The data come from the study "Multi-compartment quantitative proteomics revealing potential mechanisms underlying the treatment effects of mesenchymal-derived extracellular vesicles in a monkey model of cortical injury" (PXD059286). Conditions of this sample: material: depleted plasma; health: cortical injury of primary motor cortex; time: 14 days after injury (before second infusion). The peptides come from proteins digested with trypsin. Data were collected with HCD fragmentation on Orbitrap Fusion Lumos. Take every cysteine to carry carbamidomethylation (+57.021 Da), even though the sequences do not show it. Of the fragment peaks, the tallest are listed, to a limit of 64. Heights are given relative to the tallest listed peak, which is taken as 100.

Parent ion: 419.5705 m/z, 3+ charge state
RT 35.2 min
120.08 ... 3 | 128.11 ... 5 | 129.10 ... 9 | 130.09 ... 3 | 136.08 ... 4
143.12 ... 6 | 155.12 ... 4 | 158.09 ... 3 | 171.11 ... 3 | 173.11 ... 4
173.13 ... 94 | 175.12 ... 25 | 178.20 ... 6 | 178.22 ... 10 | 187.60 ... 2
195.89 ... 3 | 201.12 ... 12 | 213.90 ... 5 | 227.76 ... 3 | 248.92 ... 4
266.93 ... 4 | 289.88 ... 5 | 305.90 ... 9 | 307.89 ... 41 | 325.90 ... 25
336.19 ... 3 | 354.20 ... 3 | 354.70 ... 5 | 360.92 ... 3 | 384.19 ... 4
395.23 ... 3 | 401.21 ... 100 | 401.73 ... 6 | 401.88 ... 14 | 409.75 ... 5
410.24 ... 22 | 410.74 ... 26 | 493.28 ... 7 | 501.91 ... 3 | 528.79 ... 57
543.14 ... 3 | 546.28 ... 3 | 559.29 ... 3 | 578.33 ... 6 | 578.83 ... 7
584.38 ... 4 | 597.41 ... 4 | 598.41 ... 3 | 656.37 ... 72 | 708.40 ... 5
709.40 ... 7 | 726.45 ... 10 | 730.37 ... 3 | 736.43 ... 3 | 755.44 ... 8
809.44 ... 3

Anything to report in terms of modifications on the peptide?
No modifications to list.

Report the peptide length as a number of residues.
11 residues in total.

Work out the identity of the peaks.
m/z 175.12: y1 +R
m/z 401.21: y3 +PE
m/z 730.37: y6 +TLD
m/z 493.28: y8^2+ +VR
m/z 528.79: y9^2+ +A
m/z 578.33: y10^2+ +V
m/z 201.12: b2 +TV
m/z 158.09: y1-NH3
m/z 384.19: y3-NH3
m/z 173.13: a2
m/z 143.12: internal-VA-CO
m/z 171.11: internal-VA
m/z 578.83: y10^2+ isotope

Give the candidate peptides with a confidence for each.
1) TVAVRTLDPER, 99%